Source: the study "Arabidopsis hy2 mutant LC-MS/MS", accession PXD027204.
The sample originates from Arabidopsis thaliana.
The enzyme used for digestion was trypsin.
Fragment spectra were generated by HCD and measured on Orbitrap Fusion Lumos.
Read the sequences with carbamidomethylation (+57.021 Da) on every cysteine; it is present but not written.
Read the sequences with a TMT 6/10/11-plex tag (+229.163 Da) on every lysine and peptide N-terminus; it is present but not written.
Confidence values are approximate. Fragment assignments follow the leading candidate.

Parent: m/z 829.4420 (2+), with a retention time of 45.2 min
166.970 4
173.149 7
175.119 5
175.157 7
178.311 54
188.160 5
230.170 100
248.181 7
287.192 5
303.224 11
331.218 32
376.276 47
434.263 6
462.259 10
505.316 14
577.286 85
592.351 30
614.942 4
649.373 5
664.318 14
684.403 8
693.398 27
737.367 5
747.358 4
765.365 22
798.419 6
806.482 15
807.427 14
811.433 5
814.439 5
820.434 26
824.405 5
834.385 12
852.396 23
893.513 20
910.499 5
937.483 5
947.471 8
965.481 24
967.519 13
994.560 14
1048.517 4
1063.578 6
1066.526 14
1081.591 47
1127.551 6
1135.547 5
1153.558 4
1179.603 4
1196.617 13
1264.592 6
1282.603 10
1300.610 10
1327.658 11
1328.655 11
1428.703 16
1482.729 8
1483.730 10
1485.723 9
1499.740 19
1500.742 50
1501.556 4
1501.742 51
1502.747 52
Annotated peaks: 376.276 -> y(1)+ +K | 505.316 -> y(2)+ +E | 592.351 -> y(3)+ +S | 693.398 -> y(4)+ +T | 806.482 -> y(5)+ +L | 893.513 -> y(6)+ +S | 994.560 -> y(7)+ +T | 1081.591 -> y(8)+ +S | 1196.617 -> y(9)+ +D | 1327.658 -> y(10)+ +M | 331.218 -> b(1)+ +T | 462.259 -> b(2)+ +M | 577.286 -> b(3)+ +D | 664.318 -> b(4)+ +S | 765.365 -> b(5)+ +T | 852.396 -> b(6)+ +S | 965.481 -> b(7)+ +L | 1066.526 -> b(8)+ +T | 1153.558 -> b(9)+ +S | 1282.603 -> b(10)+ +E | 1063.578 -> y(8)-H2O+ | 1179.603 -> y(9)-NH3+ | 747.358 -> b(5)-H2O+ | 834.385 -> b(6)-H2O+ | 947.471 -> b(7)-H2O+ | 1048.517 -> b(8)-H2O+ | 1135.547 -> b(9)-H2O+ | 1264.592 -> b(10)-H2O+ | 303.224 -> a(1)+ | 434.263 -> a(2)+ | 737.367 -> a(5)+ | 824.405 -> a(6)+ | 937.483 -> a(7)+ | 820.434 -> p-H2O++ | 230.170 -> intact tag | 1328.655 -> y(10)+ iso1
Matches: {"TMDSTSLTSEK": "99%"}
Modified residues: only the fixed ones | Elemental formula: C63[13C]8H122N14[15N]2O26S | Monoisotopic mass: 1656.8646 Da | Bond coverage: 10 of 10 | Protein's organism: Arabidopsis thaliana | Measured neutral mass: 1656.869 Da